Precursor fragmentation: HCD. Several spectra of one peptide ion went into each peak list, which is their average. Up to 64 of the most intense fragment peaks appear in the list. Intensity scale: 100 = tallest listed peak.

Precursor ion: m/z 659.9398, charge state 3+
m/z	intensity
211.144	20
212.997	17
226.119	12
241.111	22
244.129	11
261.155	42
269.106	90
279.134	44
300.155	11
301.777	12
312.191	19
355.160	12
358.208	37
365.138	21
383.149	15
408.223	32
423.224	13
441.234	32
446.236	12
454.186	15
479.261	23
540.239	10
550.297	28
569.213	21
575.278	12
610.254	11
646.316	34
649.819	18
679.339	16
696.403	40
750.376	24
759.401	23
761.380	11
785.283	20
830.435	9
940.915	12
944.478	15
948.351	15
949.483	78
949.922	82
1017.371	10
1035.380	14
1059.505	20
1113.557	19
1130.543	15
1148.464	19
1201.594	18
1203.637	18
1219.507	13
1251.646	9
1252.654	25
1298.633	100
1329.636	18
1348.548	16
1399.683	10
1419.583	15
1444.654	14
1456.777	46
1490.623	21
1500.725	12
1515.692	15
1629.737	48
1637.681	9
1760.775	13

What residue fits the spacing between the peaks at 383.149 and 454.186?
The gap comes to 71.037. The residue that fits is alanine (A), residue mass 71.037.

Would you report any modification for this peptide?
Yes, this peptide carries phosphorylation on S9.

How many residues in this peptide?
Residue count: 17.

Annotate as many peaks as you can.
241.111  a2
244.129  y2-NH3
261.155  y2
269.106  b2
365.138  b3-H2O
383.149  b3
408.223  y3
454.186  b4
479.261  y4
550.297  y5
569.213  b5
679.339  y6
750.376  y7
785.283  b7
948.351  b8
1017.371  b9-H3PO4

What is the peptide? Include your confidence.
HMNADTDYS(ph)IAEAAFNK
How sure: strong
Alternative assignments: none

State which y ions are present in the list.
y2, y3, y4, y5, y6 and y7.

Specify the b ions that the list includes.
b2, b3, b4, b5, b7 and b8.

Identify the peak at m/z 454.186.
m/z 454.186 corresponds to b4, i.e. the first 4 residues (HMNA), charge 1+.

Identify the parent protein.
Maltose/maltodextrin-binding periplasmic protein (malE, P0AEX9), residues 229 to 245.